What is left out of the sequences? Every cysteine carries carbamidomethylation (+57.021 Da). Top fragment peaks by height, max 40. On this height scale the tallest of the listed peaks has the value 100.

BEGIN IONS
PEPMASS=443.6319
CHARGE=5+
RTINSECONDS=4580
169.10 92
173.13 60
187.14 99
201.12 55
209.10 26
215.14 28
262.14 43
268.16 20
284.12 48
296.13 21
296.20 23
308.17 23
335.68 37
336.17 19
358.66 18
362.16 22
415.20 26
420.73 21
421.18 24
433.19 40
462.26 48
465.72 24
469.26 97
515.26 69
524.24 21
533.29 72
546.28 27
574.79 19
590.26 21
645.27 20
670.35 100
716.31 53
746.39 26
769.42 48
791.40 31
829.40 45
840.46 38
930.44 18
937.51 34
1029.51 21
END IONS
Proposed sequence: VTLASHHPADFTPAVHASLDK
Confidence: high, 99%
Next best: none
Monoisotopic mass: 2213.1229 Da; Matched intensity: 78%; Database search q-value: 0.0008; Measured neutral mass: 2213.123 Da; Order not fixed by the main ion series: V1-T2, L3-H7, P8-D10, F11-T12, S18-L19, D20-K21
Matched peaks: 169.10 = PA internal; 173.13 = a(2); 187.14 = TL-28 internal; 201.12 = b(2); 209.10 = HA internal; 215.14 = TL internal; 262.14 = y(2); 268.16 = PAV internal; 284.12 = PAD internal; 296.13 = ASH internal; 296.20 = b(3)-18; 308.17 = AVH internal; 335.68 = y(6)^2; 362.16 = SHH internal; 420.73 = y(8)^2; 421.18 = HPAD internal; 433.19 = ASHH internal; 462.26 = y(4); 469.26 = y(9)^2; 515.26 = b(10)^2; 533.29 = y(5); 670.35 = y(6); 746.39 = b(7); 769.42 = y(7); 840.46 = y(8); 937.51 = y(9); 1029.51 = b(10)

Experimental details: The peptides come from proteins digested with trypsin. Spectra were acquired on Q Exactive Plus.